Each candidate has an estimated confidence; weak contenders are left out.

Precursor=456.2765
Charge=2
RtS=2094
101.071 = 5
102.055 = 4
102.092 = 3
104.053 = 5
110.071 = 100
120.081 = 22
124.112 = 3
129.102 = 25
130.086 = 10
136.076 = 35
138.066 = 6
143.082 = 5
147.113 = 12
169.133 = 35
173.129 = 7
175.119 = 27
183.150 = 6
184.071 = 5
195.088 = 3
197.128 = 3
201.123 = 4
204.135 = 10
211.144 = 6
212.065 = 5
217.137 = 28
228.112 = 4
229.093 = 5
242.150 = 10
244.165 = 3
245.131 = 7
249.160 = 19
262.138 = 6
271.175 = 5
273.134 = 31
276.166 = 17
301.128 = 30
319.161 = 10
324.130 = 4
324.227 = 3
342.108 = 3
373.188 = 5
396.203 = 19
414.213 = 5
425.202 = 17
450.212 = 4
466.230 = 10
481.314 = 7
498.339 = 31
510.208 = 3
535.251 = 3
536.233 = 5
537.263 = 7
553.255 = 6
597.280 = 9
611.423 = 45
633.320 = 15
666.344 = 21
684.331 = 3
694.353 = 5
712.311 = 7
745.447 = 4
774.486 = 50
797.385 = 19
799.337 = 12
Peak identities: 175.119 = y1 +R, 498.339 = y4 +LPL, 611.423 = y5 +L, 774.486 = y6 +Y, 301.128 = b2 +HY, 414.213 = b3 +L, 271.175 = y2-NH3, 481.314 = y4-NH3, 396.203 = b3-H2O, 273.134 = a2, 183.150 = internal LP-CO, 211.144 = internal LP, 324.227 = internal LLP, 110.071 = imm H, 136.076 = imm Y
Best candidate: HYLLPLR
How sure: 95%
Lower-ranked matches: none
Modified residues: none; Formula: C44H70N12O9; Intensity explained: 48%; Bond coverage: 4 of 6

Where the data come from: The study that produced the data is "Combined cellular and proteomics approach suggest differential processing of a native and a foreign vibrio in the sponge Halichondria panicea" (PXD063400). Recorded for this sample: organism: Halichondria panicea; material: dissociated sponge cells. The proteins were cleaved with trypsin. The spectra come from Q Exactive Plus, and fragmentation was by HCD.